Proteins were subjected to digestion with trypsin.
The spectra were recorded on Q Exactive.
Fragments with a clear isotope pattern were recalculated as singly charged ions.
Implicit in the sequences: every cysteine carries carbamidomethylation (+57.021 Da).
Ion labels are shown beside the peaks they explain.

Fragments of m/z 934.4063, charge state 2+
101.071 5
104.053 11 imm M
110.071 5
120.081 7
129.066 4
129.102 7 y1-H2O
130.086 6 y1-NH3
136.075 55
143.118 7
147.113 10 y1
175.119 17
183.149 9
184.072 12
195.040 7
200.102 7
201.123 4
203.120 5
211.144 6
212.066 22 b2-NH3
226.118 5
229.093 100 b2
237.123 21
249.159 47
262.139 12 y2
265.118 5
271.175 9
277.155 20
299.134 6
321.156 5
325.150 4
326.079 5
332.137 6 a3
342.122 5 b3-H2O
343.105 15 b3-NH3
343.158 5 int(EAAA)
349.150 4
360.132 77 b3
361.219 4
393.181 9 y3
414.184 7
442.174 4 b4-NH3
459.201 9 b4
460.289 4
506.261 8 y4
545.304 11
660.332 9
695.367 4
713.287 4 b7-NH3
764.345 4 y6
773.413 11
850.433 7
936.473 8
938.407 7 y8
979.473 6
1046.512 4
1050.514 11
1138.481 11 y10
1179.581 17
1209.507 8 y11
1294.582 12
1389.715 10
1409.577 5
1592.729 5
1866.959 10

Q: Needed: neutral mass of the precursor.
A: The neutral mass is 1866.798 Da, from (m/z − 1.00728) × 2.

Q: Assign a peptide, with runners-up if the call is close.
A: NNMVEAAAESSEELMDK (confidence 99%)

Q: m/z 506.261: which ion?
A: Peak at m/z 506.261, assigned y4: the last 4 residues (LMDK), charge 1+.

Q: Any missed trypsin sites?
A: There are none.

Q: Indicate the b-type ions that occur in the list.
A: b2, b3 and b4.